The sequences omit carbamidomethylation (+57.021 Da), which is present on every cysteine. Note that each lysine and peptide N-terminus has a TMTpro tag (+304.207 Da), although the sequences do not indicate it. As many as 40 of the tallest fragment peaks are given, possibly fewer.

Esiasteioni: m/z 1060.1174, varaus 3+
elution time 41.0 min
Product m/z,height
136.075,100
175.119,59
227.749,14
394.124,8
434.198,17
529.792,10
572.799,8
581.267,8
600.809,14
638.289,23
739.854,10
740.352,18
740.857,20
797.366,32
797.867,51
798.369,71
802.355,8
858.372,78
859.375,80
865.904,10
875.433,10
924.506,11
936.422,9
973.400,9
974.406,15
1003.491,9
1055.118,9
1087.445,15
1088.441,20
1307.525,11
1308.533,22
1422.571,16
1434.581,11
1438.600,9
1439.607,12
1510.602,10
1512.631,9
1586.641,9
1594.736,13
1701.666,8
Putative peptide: RGAYGGGYGGYDDYN[Deamidated]GYNDGYGFGSDR
P(correct): 0.85
Modifications: deamidation on N15; Formula: C133[13C]7H185N35[15N]2O49; Explained intensity: 69%; Backbone bonds with an ion: 11 of 26; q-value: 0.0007; Order taken from the database: R1-G10, Y11-D12, Y14-N15, G16-Y17, G20-Y21, G24-D26
Explained peaks: 136.075 is Imm-Y, 175.119 is y1, 394.124 is internal YDD, 434.198 is y4, 581.267 is y5, 600.809 is b10²⁺, 638.289 is y6, 739.854 is b12²⁺, 797.366 is b13²⁺, 797.867 is b13²⁺+i, 798.369 is b13²⁺+2i, 858.372 is y8, 859.375 is y8+i, 973.400 is y9, 1087.445 is y10, 1088.441 is y10+i, 1307.525 is y12

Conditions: In terms of species, the sample is from Homo sapiens. Sample conditions: material: cells. Enzymatic digestion was performed using trypsin. Note that fragmentation was by HCD.